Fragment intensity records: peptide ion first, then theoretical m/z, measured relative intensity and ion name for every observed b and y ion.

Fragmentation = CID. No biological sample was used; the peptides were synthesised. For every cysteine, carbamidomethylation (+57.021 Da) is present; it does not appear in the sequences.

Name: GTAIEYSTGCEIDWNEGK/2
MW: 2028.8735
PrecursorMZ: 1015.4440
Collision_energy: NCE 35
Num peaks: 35
333.18 5 y(3)
343.20 3 b(4)
447.22 29 y(4)
472.24 8 b(5)
575.75 1 y(9)²⁺
604.26 1 y(10)²⁺
633.30 33 y(5)
635.30 12 b(6)
698.30 3 y(12)²⁺
722.34 9 b(7)
748.33 96 y(6)
779.83 7 y(13)²⁺
823.38 11 b(8)
844.35 17 y(14)²⁺
861.41 21 y(7)
880.40 7 b(9)
900.89 19 y(15)²⁺
936.41 6 y(16)²⁺
986.93 12 y(17)²⁺
990.45 26 y(8)
1040.44 6 b(10)
1150.48 30 y(9)
1169.48 14 b(11)
1207.50 100 y(10)
1282.56 54 b(12)
1308.55 62 y(11)
1395.58 94 y(12)
1397.59 32 b(13)
1558.65 55 y(13)
1583.67 27 b(14)
1687.69 33 y(14)
1697.71 12 b(15)
1800.77 2 y(15)
1826.75 22 b(16)
1883.78 4 b(17)

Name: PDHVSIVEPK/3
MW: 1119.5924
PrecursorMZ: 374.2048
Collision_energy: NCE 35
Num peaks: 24
147.11 7 y(1)
175.58 1 b(3)²⁺
187.11 6 y(3)²⁺
213.09 4 b(2)
225.11 9 b(4)²⁺
236.64 10 y(4)²⁺
244.17 95 y(2)
268.63 59 b(5)²⁺
293.18 14 y(5)²⁺
325.17 11 b(6)²⁺
336.70 12 y(6)²⁺
350.15 43 b(3)
386.23 7 y(7)²⁺
439.22 80 b(8)²⁺
449.21 23 b(4)
454.76 5 y(8)²⁺
472.28 100 y(4)
487.75 4 b(9)²⁺
512.28 13 y(9)²⁺
536.25 24 b(5)
585.36 35 y(5)
649.33 19 b(6)
672.39 25 y(6)
748.40 11 b(7)

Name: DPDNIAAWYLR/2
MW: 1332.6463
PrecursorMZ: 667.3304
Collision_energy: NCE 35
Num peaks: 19
213.09 1 b(2)
288.20 6 y(2)
328.11 4 b(3)
442.16 11 b(4)
451.27 31 y(3)
555.24 57 b(5)
561.29 3 y(9)²⁺
609.82 12 y(10)²⁺
626.28 22 b(6)
637.35 30 y(4)
697.32 17 b(7)
708.38 36 y(5)
779.42 100 y(6)
883.39 19 b(8)
892.50 15 y(7)
1006.55 6 y(8)
1046.46 6 b(9)
1121.57 4 y(9)
1159.54 5 b(10)

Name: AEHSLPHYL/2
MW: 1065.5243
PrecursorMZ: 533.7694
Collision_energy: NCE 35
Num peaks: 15
201.09 1 b(2)
295.17 24 y(2)
338.15 13 b(3)
386.69 43 b(7)²⁺
425.18 29 b(4)
432.22 7 y(3)
433.73 100 y(7)²⁺
468.22 91 b(8)²⁺
498.25 3 y(8)²⁺
538.26 4 b(5)
635.31 2 b(6)
642.36 8 y(5)
729.39 23 y(6)
772.37 27 b(7)
866.45 5 y(7)

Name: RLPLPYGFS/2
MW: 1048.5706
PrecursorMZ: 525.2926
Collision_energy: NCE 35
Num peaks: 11
253.12 2 y(2)
270.19 1 b(2)
310.14 1 y(3)
399.24 4 b(7)²⁺
473.20 100 y(4)
480.33 24 b(4)
570.26 16 y(5)
740.45 6 b(6)
780.39 2 y(7)
797.47 8 b(7)
944.54 3 b(8)

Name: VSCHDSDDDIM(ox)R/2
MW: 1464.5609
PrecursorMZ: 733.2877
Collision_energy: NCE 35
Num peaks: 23
322.15 13 y(2)
347.14 4 b(3)
401.15 1 b(7)²⁺
435.24 54 y(3)
484.20 21 b(4)
550.27 56 y(4)
560.22 85 y(9)²⁺
572.71 3 b(10)²⁺
599.22 63 b(5)
640.24 100 y(10)²⁺
646.23 6 b(11)²⁺
665.29 61 y(5)
683.75 82 y(11)²⁺
686.26 32 b(6)
780.32 18 y(6)
801.28 55 b(7)
867.35 92 y(7)
916.31 52 b(8)
982.38 93 y(8)
1031.34 70 b(9)
1119.44 48 y(9)
1144.42 14 b(10)
1291.46 10 b(11)

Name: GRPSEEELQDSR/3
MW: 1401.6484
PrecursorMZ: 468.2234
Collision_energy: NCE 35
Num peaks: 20
175.12 2 y(1)
214.13 2 b(2)
253.12 3 y(4)²⁺
262.15 8 y(2)
309.66 11 y(5)²⁺
328.65 5 b(6)²⁺
374.19 3 y(6)²⁺
377.18 22 y(3)
393.17 14 b(7)²⁺
449.72 100 b(8)²⁺
505.24 36 y(4)
513.75 28 b(9)²⁺
571.26 9 b(10)²⁺
595.27 3 y(10)²⁺
614.78 4 b(11)²⁺
618.32 8 y(5)
656.30 3 b(6)
747.36 2 y(6)
785.34 12 b(7)
898.43 1 b(8)

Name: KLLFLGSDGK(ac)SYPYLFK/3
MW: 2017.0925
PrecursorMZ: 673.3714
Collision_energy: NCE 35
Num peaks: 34
294.18 13 y(2)
334.19 13 y(5)²⁺
355.27 6 b(3)
407.27 7 y(3)
415.73 19 y(6)²⁺
459.24 7 y(7)²⁺
466.27 1 b(9)²⁺
502.34 18 b(4)
544.29 7 y(8)²⁺
551.32 30 b(10)²⁺
570.33 26 y(4)
572.81 9 y(9)²⁺
594.83 15 b(11)²⁺
615.42 28 b(5)
630.32 4 y(10)²⁺
667.38 52 y(5)
702.35 14 y(12)²⁺
724.89 2 b(13)²⁺
758.89 6 y(13)²⁺
759.48 13 b(7)
806.42 5 b(14)²⁺
830.44 46 y(6)
832.42 22 y(14)²⁺
862.97 19 b(15)²⁺
874.50 9 b(8)
888.96 3 y(15)²⁺
917.48 100 y(7)
931.52 6 b(9)
936.50 26 b(16)²⁺
945.51 2 y(16)²⁺
1087.58 2 y(8)
1101.63 10 b(10)
1188.66 5 b(11)
1351.73 3 b(12)

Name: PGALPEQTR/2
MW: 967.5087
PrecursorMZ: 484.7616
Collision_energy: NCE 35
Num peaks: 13
155.08 7 b(2)
175.12 1 y(1)
226.12 32 b(3)
315.66 2 y(5)²⁺
339.20 28 b(4)
404.23 2 y(3)
436.26 2 b(5)
533.27 2 y(4)
565.30 1 b(6)
630.32 100 y(5)
743.40 9 y(6)
814.44 6 y(7)
871.46 7 y(8)